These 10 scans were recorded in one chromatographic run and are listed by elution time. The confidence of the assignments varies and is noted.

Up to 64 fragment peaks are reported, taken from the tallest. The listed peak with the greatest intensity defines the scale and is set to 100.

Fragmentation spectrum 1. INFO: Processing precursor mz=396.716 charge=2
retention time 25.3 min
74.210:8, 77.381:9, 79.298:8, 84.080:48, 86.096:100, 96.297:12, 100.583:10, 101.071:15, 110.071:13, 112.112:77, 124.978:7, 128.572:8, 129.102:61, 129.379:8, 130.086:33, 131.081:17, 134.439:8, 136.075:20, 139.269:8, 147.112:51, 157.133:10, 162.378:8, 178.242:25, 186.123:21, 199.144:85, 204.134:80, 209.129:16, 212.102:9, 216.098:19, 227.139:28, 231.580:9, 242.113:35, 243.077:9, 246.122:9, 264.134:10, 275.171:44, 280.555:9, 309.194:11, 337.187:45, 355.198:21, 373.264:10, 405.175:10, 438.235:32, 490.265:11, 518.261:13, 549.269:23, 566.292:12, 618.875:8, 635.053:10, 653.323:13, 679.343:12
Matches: {"[Delta:H(2)C(2)]-LSQYAGK": "90%"}
Labelled peaks: {"imm. L/I": 86.10, "a2": 199.14, "y2": 204.13, "a1": 112.11, "y1-H2O": 129.10, "y1": 147.11, "imm. K-NH3": 84.08, "b3-H2O": 337.19, "y3": 275.17, "y1-NH3": 130.09, "y4": 438.24, "b2": 227.14, "y5-NH3": 549.27, "b3": 355.20, "y2-H2O": 186.12, "imm. Y": 136.08, "internal SQ": 216.10, "b2-H2O": 209.13, "imm. Q": 101.07, "y6": 653.32, "b4": 518.26, "y5": 566.29, "a4": 490.27}

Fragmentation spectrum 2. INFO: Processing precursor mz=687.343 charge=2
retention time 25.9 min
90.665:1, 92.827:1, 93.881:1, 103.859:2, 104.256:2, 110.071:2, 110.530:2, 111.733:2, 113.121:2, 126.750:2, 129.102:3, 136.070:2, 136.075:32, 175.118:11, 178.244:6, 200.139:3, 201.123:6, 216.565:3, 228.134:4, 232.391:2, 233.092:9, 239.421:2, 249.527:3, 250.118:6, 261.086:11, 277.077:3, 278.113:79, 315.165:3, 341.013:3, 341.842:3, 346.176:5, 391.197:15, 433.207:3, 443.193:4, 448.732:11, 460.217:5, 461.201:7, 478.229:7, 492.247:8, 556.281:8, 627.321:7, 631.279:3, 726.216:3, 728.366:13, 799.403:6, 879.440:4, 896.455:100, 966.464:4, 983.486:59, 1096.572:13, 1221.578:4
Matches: {"YNISPATATE[Methyl]HR": "85%"}
Labelled peaks: {"y8": 896.46, "b2": 278.11, "y9": 983.49, "imm. Y": 136.08, "b3": 391.20, "y10": 1096.57, "y6": 728.37, "b2-NH3": 261.09, "y1": 175.12, "y8^2": 448.73, "y9^2": 492.25, "y4": 556.28, "b4-NH3": 461.20, "b4": 478.23, "y5": 627.32, "a2": 250.12, "y7": 799.40, "internal IS": 201.12, "b4-H2O": 460.22, "internal NI": 228.13, "y9-NH3": 966.46, "internal NIS": 315.17, "internal NI-CO": 200.14, "imm. H": 110.07}

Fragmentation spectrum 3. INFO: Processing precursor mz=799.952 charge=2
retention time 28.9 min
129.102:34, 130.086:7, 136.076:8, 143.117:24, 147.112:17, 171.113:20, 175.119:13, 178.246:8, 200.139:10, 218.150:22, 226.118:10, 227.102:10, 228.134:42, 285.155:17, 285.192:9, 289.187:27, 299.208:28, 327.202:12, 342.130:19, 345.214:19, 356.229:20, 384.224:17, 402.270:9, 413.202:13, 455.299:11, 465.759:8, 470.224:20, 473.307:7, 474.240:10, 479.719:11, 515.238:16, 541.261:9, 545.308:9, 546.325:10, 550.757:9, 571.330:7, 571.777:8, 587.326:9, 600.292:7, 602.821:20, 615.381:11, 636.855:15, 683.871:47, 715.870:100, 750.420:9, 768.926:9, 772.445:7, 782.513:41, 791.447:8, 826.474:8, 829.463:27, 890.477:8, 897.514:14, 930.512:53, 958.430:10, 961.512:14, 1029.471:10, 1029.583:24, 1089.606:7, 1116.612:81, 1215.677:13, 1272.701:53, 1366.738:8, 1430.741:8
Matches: {"VAGVGVSVTGK[Carbamidomethyl]LNANR": "90%"}
Labelled peaks: {"y10": 1116.61, "y8": 930.51, "y12": 1272.70, "b3": 228.13, "a4": 299.21, "y7": 829.46, "y9": 1029.58, "a2": 143.12, "a5": 356.23, "b2": 171.11, "internal AGVG": 285.16, "b5": 384.22, "y12^2": 636.86, "y11": 1215.68, "y1": 175.12, "b4": 327.20, "y4": 474.24, "a3": 200.14, "y15^2": 750.42, "y5": 587.33, "y8^2": 465.76, "y6": 772.45}

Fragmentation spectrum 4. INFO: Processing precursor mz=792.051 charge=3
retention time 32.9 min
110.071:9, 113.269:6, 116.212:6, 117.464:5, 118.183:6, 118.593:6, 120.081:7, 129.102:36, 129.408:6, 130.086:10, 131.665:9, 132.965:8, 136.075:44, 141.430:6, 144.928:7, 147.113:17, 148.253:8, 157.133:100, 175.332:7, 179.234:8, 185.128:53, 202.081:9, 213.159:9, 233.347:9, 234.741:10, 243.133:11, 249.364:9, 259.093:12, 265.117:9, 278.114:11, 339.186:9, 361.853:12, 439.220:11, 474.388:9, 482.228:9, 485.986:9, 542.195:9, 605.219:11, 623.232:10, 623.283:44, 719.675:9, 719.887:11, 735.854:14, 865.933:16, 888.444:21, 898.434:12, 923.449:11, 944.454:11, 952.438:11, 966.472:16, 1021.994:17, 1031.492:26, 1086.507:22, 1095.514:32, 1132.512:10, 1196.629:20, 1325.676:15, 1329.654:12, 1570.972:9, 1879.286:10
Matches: {"ALEESNYELEGKIKEW[Oxidation]YEK": "70%"}
Labelled peaks: {"a2": 157.13, "b2": 185.13, "imm. Y": 136.08, "y4-H2O": 623.28, "y1-H2O": 129.10, "y17^2": 1095.51, "y17-H2O^2": 1086.51, "y9": 1196.63, "y16-H2O^2": 1021.99, "y1": 147.11, "y15^2": 966.47, "y13^2": 865.93, "y10": 1325.68, "internal EE": 259.09, "y6": 898.43, "y11^2": 719.89, "internal NY": 278.11, "internal LE": 243.13, "y3": 439.22, "y1-NH3": 130.09, "internal SN": 202.08}

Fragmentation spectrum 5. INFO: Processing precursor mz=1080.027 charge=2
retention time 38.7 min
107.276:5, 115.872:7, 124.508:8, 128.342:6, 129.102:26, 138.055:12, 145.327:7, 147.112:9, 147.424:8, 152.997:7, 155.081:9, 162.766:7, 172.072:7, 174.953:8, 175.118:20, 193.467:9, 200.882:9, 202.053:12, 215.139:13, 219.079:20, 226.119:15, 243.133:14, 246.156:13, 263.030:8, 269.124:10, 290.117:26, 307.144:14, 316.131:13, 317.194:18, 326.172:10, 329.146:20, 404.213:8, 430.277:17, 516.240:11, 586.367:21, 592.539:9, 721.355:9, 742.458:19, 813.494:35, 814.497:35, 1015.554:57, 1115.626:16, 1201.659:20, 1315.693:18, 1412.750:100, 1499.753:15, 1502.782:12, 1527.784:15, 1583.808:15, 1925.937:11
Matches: {"AM[Oxidation]AE[Methyl]E[Methyl]GNPNSVSDAGVGVLAAR": "90%"}
Labelled peaks: {"y15": 1412.75, "y11": 1015.55, "y9 M+1": 814.50, "y9": 813.49, "b3": 290.12, "y6": 586.37, "y13": 1201.66, "b2": 219.08, "y1": 175.12, "y8": 742.46, "y3": 317.19, "y14": 1315.69, "y4": 430.28, "b3-CH4SO": 226.12, "y17": 1583.81, "y2": 246.16, "internal GNP": 269.12, "b2-CH4SO": 155.08, "internal GN": 172.07}

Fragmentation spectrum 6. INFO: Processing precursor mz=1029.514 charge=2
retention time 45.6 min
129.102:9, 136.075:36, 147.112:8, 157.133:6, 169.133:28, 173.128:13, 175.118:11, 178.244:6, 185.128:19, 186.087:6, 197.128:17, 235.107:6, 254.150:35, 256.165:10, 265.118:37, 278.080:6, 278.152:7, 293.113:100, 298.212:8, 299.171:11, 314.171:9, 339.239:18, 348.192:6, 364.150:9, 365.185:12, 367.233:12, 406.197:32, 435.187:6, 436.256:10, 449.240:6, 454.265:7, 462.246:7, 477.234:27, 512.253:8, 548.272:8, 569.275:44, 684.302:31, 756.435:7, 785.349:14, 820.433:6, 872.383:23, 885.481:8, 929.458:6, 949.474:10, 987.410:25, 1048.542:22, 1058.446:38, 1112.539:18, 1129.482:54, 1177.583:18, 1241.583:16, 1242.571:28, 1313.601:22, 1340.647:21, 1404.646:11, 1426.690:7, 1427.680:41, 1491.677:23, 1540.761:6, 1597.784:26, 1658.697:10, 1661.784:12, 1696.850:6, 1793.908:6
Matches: {"SIPVGISYEYENVM[Oxidation]LTAR": "99%"}
Labelled peaks: {"y12-CH4SO": 1427.68, "imm. Y": 136.08, "y14-CH4SO": 1597.78, "y12": 1491.68, "y9-CH4SO": 1048.54, "y11-CH4SO": 1340.65, "y9": 1112.54, "y10-CH4SO": 1177.58, "y10": 1241.58, "a2": 173.13, "y14": 1661.78, "y11": 1404.65, "y1": 175.12, "y8": 949.47, "b5-H2O": 436.26, "y8-CH4SO": 885.48, "y7-CH4SO": 756.44, "b5": 454.27, "y16^2": 929.46, "y15-CH4SO": 1696.85, "y13-CH4SO": 1540.76, "y16-CH4SO": 1793.91, "y7": 820.43}

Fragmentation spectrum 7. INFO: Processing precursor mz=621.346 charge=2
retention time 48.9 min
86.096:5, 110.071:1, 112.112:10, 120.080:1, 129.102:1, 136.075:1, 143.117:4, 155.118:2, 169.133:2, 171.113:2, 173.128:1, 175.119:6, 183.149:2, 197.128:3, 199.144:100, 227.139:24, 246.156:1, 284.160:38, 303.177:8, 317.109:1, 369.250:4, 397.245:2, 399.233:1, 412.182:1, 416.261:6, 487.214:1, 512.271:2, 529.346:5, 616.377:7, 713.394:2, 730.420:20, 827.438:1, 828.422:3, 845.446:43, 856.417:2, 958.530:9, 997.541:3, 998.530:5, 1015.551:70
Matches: {"[Delta:H(2)C(2)]-SLGIDNSLLGAR": "80%"}
Labelled peaks: {"a2": 199.14, "y10": 1015.55, "y8": 845.45, "b3": 284.16, "b2": 227.14, "y7": 730.42, "y9": 958.53, "y3": 303.18, "y6": 616.38, "y1": 175.12, "y4": 416.26, "y5": 529.35, "y10-NH3": 998.53, "imm. L/I": 86.10, "a4": 369.25, "internal LG-CO": 143.12, "y8-NH3": 828.42, "y10-H2O": 997.54, "internal LG": 171.11, "y7-NH3": 713.39, "b4": 397.25, "b5": 512.27, "y4-NH3": 399.23, "internal DNS": 317.11, "y8-H2O": 827.44, "y2": 246.16}

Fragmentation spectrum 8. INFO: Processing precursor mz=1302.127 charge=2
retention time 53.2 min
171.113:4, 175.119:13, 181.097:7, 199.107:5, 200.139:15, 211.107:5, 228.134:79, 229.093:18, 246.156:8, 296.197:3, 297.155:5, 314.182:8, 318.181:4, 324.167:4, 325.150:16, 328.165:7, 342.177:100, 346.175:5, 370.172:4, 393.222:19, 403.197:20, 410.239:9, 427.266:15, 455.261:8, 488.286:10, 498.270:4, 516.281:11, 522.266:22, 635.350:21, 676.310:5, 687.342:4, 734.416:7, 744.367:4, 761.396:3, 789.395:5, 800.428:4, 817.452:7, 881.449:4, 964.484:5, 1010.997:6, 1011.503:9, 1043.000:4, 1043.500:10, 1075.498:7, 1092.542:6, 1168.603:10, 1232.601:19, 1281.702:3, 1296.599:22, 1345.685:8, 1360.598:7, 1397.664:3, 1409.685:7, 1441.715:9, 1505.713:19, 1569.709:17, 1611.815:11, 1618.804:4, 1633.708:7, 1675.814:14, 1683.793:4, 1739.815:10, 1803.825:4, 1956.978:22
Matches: {"INNIPTFGIC[Carbamidomethyl]LGMQM[Dioxidation]M[Oxidation]VIEFAR": "70%", "INNIPTFGIC[Carbamidomethyl]LGM[Oxidation]QM[Dioxidation]MVIEFAR": "10%", "INNIPTFGIC[Carbamidomethyl]LGM[Oxidation]QMM[Dioxidation]VIEFAR": "5%"}
The doubt is over which residue is modified.
Labelled peaks for the leading candidate: {"b3": 342.18, "b2": 228.13, "y4": 522.27, "y11-CH4SO": 1296.60, "y5": 635.35, "internal PTFG": 403.20, "y3": 393.22, "internal NN": 229.09, "b3-NH3": 325.15, "a4": 427.27, "a2": 200.14, "y1": 175.12, "internal PTFGI": 516.28, "y15-CH4SO": 1739.82, "b4": 455.26, "a3": 314.18, "y2": 246.16, "y12-CH4SO": 1409.69, "y7-CH4SO": 817.45, "y6": 734.42, "internal PTF-H2O": 328.17, "y13": 1633.71, "y11": 1360.60, "internal PT-H2O": 181.10, "b2-NH3": 211.11, "internal PT": 199.11, "internal PTFGIC[Carbamidomethyl]": 676.31, "internal PTF": 346.18, "internal GI": 171.11, "b3-H2O": 324.17, "y7": 881.45, "b7": 800.43, "y15": 1803.83, "internal FGI": 318.18}

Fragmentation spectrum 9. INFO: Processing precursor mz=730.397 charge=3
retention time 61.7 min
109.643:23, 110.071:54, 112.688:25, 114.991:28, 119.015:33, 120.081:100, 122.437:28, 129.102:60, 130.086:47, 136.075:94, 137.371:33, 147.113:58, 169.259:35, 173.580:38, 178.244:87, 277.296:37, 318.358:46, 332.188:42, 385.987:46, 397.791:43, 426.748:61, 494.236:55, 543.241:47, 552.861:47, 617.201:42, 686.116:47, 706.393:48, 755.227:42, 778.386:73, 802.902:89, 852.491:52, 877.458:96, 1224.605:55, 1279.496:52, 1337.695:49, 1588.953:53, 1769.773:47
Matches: {"[Delta:H(2)C(2)]-RGFEVYVFEALHEIGGVLK": "35%"}
Labelled peaks: {"imm. F": 120.08, "b7": 877.46, "imm. Y": 136.08, "b6": 778.39, "y8^2": 426.75, "y1-H2O": 129.10, "y1": 147.11, "b10": 1224.61, "imm. H": 110.07, "y8": 852.49, "b11": 1337.70, "y13^2": 706.39, "y1-NH3": 130.09}

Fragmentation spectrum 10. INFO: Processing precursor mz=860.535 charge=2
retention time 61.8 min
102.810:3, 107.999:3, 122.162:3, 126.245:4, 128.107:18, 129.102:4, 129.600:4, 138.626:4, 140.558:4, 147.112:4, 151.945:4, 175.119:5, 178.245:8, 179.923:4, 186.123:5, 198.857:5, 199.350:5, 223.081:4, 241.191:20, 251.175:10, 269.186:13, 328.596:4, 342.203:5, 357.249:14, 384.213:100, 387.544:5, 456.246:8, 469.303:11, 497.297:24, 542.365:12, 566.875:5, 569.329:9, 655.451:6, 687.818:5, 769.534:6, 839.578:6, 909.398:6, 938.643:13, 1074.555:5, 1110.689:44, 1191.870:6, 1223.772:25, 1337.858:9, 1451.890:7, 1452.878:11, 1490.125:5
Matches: {"[Acetyl]-LLDIIGDVALIGKPIK": "85%"}
Labelled peaks: {"b3": 384.21, "y11": 1110.69, "y12": 1223.77, "b4": 497.30, "a2": 241.19, "a1": 128.11, "y3": 357.25, "b2": 269.19, "y9": 938.64, "y5": 542.37, "a4": 469.30, "b2-H2O": 251.18, "y14": 1451.89, "y6": 655.45, "y8": 839.58, "internal LDI": 342.20, "internal GK": 186.12, "y1-H2O": 129.10, "y1": 147.11}

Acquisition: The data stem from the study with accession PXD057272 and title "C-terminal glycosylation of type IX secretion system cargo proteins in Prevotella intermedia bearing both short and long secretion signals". Sample species: Prevotella intermedia ATCC 25611 = DSM 20706. Proteins were digested with trypsin. Mass spectrometer used: Orbitrap Fusion Lumos.